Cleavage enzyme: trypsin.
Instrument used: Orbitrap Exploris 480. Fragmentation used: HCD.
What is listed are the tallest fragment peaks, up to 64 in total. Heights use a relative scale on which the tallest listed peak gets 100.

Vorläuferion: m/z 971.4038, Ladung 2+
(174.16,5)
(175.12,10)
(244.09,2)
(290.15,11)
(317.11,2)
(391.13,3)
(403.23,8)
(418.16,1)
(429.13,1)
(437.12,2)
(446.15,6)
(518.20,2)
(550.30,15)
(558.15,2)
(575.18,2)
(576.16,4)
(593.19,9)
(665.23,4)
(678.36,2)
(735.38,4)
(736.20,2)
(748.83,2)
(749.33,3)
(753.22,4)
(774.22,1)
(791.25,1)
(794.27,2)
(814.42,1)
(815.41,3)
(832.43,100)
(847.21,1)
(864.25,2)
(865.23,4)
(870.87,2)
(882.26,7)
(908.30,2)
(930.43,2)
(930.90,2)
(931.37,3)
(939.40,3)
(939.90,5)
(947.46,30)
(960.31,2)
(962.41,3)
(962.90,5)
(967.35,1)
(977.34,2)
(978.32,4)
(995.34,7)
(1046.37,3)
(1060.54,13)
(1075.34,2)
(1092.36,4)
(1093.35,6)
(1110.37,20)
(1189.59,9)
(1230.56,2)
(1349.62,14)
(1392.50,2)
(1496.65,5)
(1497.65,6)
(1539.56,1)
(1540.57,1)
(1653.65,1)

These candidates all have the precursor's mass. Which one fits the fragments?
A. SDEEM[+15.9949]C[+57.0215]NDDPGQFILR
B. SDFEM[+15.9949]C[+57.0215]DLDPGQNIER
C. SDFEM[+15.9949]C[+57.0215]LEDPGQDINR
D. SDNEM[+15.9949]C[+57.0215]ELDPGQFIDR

D (SDNEM[+15.9949]C[+57.0215]ELDPGQFIDR). Matched fragment ions of the b and y series: 3 for A, 1 for B, 3 for C and 22 for D.

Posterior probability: 99%
Peak assignments: 175.12 -> y1 | 244.09 -> internal-NE | 290.15 -> y2 | 317.11 -> b3 | 391.13 -> internal-NEM[+15.9949] | 403.23 -> y3 | 418.16 -> a4 | 429.13 -> b4-NH3 | 437.12 -> internal-EM[+15.9949]C[+57.0215] | 446.15 -> b4 | 550.30 -> y4 | 575.18 -> b5-H2O | 576.16 -> b5-NH3 | 593.19 -> b5 | 678.36 -> y5 | 735.38 -> y6 | 736.20 -> b6-NH3 | 748.83 -> y12(2+) | 749.33 -> y12(2+) 13C | 753.22 -> b6 | 814.42 -> y7-H2O | 815.41 -> y7-NH3 | 832.43 -> y7 | 864.25 -> b7-H2O | 865.23 -> b7-NH3 | 882.26 -> b7 | 930.43 -> y8-NH3 | 939.40 -> precursor-CH4SO(2+) | 939.90 -> precursor-CH4SO(2+) 13C | 947.46 -> y8 | 967.35 -> a8 | 977.34 -> b8-H2O | 978.32 -> b8-NH3 | 995.34 -> b8 | 1046.37 -> b9-CH4SO | 1060.54 -> y9 | 1092.36 -> b9-H2O | 1093.35 -> b9-NH3 | 1110.37 -> b9 | 1189.59 -> y10 | 1349.62 -> y11 | 1392.50 -> b12 | 1496.65 -> y12 | 1497.65 -> y12 13C | 1539.56 -> b13 | 1540.57 -> b13 13C